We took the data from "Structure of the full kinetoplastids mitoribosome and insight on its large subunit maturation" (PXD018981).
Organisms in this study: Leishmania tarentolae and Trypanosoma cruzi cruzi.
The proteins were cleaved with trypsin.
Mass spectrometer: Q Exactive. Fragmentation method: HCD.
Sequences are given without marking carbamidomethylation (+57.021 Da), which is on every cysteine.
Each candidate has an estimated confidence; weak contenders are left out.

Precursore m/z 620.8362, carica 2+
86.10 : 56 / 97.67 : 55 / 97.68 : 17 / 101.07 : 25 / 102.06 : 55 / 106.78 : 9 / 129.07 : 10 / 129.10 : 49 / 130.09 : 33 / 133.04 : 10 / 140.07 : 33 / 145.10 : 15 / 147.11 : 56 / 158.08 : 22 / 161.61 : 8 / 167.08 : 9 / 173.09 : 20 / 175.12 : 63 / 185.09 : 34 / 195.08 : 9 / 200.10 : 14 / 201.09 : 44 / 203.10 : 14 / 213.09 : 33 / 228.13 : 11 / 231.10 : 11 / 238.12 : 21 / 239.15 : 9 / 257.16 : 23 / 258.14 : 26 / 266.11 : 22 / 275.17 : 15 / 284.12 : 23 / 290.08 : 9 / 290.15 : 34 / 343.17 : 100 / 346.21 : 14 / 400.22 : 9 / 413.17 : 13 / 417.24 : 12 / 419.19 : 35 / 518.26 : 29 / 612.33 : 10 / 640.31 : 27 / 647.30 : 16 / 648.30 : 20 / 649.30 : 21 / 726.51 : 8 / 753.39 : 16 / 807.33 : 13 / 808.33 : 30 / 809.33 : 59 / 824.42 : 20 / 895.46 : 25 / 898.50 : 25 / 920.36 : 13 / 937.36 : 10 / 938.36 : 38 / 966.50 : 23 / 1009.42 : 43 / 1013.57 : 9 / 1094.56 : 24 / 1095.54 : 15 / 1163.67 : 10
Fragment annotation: 147.11 = y1 +K, 275.17 = y2 +Q, 346.21 = y3 +A, 417.24 = y4 +A, 898.50 = y9, 343.17 = b3 +RAD, 640.31 = b6 +PEA, 753.39 = b7 +I, 824.42 = b8 +A, 895.46 = b9 +A, 966.50 = b10 +A, 1094.56 = b11 +Q, 129.10 = y1-H2O, 130.09 = y1-NH3, 257.16 = y2-H2O, 258.14 = y2-NH3, 400.22 = y4-NH3, 612.33 = precursor-NH3++, 284.12 = internal ADP, 413.17 = internal ADPE, 86.10 = Imm-L/I, 101.07 = Imm-Q, 102.06 = Imm-E
Likeliest peptide: RADPEAIAAAQK
Probability correct: 0.99
Modifications: none | Theoretical neutral mass: 1239.6571 Da | Precursor mass error: +0.6 ppm | Explained intensity: 43% | Bond coverage: 7 of 11 | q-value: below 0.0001 | Neutral mass: 1239.658 Da
Likely interfering peptide: ETAECEVEDR (2+), giving 175.12 = y1, 231.10 = b2, 290.15 = y2, 419.19 = y3, 518.26 = y4, 647.30 = y5, 807.33 = y6